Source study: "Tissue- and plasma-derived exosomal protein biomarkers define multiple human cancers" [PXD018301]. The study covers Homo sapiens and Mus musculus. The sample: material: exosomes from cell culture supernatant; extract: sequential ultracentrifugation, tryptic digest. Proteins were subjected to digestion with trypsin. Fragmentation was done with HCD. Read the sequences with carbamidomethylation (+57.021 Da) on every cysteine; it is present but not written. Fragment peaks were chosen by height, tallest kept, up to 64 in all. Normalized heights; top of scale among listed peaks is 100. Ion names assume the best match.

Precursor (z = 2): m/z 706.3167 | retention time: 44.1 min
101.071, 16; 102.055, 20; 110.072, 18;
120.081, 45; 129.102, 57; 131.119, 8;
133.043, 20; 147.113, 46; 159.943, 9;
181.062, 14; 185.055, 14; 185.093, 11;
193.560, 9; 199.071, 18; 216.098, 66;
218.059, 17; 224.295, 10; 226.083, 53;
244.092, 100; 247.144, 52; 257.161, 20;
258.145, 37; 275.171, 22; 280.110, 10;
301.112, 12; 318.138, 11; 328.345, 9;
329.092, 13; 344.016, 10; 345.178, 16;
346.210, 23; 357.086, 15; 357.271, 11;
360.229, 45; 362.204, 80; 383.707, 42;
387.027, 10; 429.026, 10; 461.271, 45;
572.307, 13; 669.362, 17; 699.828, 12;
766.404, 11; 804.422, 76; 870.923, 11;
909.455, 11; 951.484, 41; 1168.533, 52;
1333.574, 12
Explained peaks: {"147.113": "y1", "362.204": "y3", "461.271": "y4", "804.422": "y7", "951.484": "y8", "1168.533": "y10", "244.092": "b2", "301.112": "b3", "129.102": "y1-H2O", "345.178": "y3-NH3", "572.307": "y5-NH3", "226.083": "b2-H2O", "216.098": "a2", "218.059": "internal GC", "101.071": "imm. Q", "102.055": "imm. E", "120.081": "imm. F", "133.043": "imm. C(cam)"}
Shortlist: {"NEGCFSQQVNTK": "99%"}
Mods: only the fixed ones
Formula: C57H90N18O22S
Calculated monoisotopic mass: 1410.6198 Da
Precursor error: -0.7 ppm
Backbone bonds with an ion: 7 of 11
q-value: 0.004
Species: Bos taurus
Precursor neutral mass: 1410.619 Da
Specificity: one end was not made by the enzyme